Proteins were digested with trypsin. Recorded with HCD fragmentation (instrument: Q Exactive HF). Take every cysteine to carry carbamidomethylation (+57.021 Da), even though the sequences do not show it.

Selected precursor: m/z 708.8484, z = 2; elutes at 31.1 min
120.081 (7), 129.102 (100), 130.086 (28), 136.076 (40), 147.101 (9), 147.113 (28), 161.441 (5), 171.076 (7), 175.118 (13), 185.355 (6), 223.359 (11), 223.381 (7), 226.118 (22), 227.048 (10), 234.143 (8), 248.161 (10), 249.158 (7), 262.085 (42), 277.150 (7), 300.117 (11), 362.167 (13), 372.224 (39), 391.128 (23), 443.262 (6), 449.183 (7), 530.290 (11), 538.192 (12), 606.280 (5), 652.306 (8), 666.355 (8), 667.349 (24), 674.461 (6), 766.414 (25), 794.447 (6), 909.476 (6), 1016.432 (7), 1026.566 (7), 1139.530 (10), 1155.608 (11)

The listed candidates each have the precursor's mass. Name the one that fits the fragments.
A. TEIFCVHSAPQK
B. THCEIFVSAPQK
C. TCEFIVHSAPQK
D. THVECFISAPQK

C, that is, TCEFIVHSAPQK.

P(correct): 99%
Peak annotations: 120.08 = immonium F | 129.10 = y1-H2O+ | 130.09 = y1-NH3+ | 147.11 = y1+ | 226.12 = int(PQ) | 262.09 = b2+ | 372.22 = y3+ | 391.13 = b3+ | 443.26 = y4+ | 530.29 = y5+ | 538.19 = b4+ | 667.35 = y6+ | 766.41 = y7+ | 1026.57 = y9+ | 1155.61 = y10+